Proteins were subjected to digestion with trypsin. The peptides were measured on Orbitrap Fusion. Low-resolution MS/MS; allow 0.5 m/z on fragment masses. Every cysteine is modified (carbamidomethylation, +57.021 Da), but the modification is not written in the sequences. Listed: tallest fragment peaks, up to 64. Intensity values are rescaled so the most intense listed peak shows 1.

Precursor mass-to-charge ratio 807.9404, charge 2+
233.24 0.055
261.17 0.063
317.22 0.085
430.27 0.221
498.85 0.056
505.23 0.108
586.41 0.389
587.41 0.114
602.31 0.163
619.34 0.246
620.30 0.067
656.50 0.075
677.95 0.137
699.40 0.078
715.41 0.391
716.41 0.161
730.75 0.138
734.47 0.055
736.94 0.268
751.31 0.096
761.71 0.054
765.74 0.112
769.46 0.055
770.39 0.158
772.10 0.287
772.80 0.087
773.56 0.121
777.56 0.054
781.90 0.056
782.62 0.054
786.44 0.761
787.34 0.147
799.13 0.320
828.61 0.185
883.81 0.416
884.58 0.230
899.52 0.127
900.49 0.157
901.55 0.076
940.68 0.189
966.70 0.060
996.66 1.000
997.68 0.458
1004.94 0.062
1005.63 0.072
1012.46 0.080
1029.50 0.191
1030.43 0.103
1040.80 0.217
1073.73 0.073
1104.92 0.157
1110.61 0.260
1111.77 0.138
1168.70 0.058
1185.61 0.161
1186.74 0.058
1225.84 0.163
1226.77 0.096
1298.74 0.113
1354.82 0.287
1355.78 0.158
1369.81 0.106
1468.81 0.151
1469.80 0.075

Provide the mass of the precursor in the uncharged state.
1613.866 Da, found by subtracting 1.00728 from the m/z and multiplying the difference by 2.

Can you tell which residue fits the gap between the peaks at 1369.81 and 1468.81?
Difference 99.00, in line with valine (V) (residue mass 99.07).

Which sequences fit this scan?
LFEDNPALEGVLAVK 99%

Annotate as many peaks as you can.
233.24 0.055 a2
261.17 0.063 b2
317.22 0.085 y3
430.27 0.221 y4
498.85 0.056 y10(2+)
505.23 0.108 b4
586.41 0.389 y6
587.41 0.114 y6+i
602.31 0.163 b5-NH3
619.34 0.246 b5
620.30 0.067 b5+i
656.50 0.075 ?
677.95 0.137 y13(2+)
699.40 0.078 b6-NH3
715.41 0.391 y7
716.41 0.161 b6
730.75 0.138 ?
734.47 0.055 ?
736.94 0.268 ?
751.31 0.096 ?
761.71 0.054 ?
765.74 0.112 ?
769.46 0.055 b7-H2O
770.39 0.158 b7-NH3
772.10 0.287 ?
772.80 0.087 ?
773.56 0.121 ?
777.56 0.054 ?
781.90 0.056 ?
782.62 0.054 ?
786.44 0.761 ?
787.34 0.147 ?
799.13 0.320 precursor-H2O(2+)
828.61 0.185 y8
883.81 0.416 ?
884.58 0.230 ?
899.52 0.127 y9
900.49 0.157 b8
901.55 0.076 b8+i
940.68 0.189 ?
966.70 0.060 ?
996.66 1.000 y10
997.68 0.458 y10+i
1004.94 0.062 ?
1005.63 0.072 ?
1012.46 0.080 b9-NH3
1029.50 0.191 b9
1030.43 0.103 b9+i
1040.80 0.217 ?
1073.73 0.073 ?
1104.92 0.157 ?
1110.61 0.260 y11
1111.77 0.138 y11+i
1168.70 0.058 b11-NH3
1185.61 0.161 b11
1186.74 0.058 b11+i
1225.84 0.163 y12
1226.77 0.096 y12+i
1298.74 0.113 b12
1354.82 0.287 y13
1355.78 0.158 y13+i
1369.81 0.106 b13
1468.81 0.151 b14
1469.80 0.075 b14+i

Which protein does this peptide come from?
Arginine deiminase (arcA, A0AAC9W1L8), residues 251 to 265.

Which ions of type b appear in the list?
b2, b4, b5, b6, b8, b9, b11, b12, b13 and b14.